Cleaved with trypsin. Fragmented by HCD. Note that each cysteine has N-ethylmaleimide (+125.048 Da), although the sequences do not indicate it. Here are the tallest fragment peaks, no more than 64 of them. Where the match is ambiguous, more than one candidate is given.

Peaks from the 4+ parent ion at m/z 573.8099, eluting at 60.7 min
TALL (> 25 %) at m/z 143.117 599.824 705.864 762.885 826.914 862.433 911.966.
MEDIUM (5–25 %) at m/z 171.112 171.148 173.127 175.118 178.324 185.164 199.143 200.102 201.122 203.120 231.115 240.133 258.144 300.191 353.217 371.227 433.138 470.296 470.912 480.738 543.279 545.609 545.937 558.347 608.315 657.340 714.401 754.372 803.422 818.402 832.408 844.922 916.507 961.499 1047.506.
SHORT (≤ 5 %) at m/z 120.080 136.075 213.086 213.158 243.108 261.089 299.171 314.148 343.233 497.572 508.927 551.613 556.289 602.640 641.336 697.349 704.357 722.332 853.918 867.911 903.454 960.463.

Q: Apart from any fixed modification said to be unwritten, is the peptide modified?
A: No, none to report.

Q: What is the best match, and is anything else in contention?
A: AVSLVVAQNPDLFHQDNIRR
Certainty: confident

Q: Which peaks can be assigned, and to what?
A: y1 = 175.118, y4 = 558.347, y8^2+ = 543.279, y9^2+ = 599.824, y10^2+ = 657.340, y11^2+ = 705.864, y11^3+ = 470.912, y12^2+ = 762.885, y12^3+ = 508.927, y13^2+ = 826.914, y13^3+ = 551.613, y14^2+ = 862.433, y15^2+ = 911.966, y15^3+ = 608.315, y16^2+ = 961.499, y16^3+ = 641.336, b2 = 171.112, b3 = 258.144, b4 = 371.227, b5 = 470.296, y11-17^2+ = 697.349, y12-17^2+ = 754.372, y13-17^2+ = 818.402, y14-17^2+ = 853.918, y15-17^2+ = 903.454, b3-18 = 240.133, b4-18 = 353.217, a2 = 143.117, a4 = 343.233, internal VV-28 = 171.148, internal SL-28 = 173.127, internal LV-28 = 185.164, internal VV = 199.143, internal AQ = 200.102, internal SL = 201.122, internal PD = 213.086, internal LV = 213.158, internal QN = 243.108, internal VAQ = 299.171, internal VSL = 300.191, internal AQN = 314.148, immonium F = 120.080

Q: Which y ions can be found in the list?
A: y1, y4, y8, y9, y10, y11, y12, y13, y14, y15 and y16.

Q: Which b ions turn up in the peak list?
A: b2, b3, b4 and b5.

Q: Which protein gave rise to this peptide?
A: Sister chromatid cohesion protein (FGENESH: predicted gene_14.261, A0A0K3CQW4, Rhodotorula toruloides), residues 1208 to 1227 (other genes whose proteins hold it: 1).